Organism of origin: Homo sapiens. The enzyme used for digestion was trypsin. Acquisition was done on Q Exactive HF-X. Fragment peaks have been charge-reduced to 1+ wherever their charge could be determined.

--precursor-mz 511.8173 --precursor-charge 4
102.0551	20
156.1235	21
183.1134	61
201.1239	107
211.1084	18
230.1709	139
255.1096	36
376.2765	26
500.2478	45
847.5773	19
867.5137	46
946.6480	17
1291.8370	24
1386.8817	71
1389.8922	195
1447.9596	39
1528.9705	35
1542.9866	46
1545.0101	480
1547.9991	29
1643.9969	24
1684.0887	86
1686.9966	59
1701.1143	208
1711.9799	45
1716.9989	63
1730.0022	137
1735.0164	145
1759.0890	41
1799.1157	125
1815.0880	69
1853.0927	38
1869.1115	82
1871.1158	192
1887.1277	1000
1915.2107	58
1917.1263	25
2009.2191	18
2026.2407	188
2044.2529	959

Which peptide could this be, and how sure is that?
EVDRPGSK[TMT6plex]VNK[TMT6plex]K[TMT6plex]
Probability: 0.99
Could also be: none close

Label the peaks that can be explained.
a1+ at 102.0551, a2+ at 201.1239, b2-H2O+ at 211.1084, tag ion at 230.1709, y1+ at 376.2765, b4+ at 500.2478, y3+ at 847.5773, y4+ at 946.6480, y7+ at 1447.9596, y8+ at 1545.0101, y9-NH3+ at 1684.0887, y9+ at 1701.1143, y10-NH3+ at 1799.1157, y11+ at 1915.2107, precursor+ at 2044.2529

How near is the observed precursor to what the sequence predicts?
The theoretical m/z is 511.8175, which gives an error of -0.4 ppm.

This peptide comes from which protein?
Large ribosomal subunit protein uL3 (RPL3, P39023), residues 59 to 70.

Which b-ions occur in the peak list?
b4.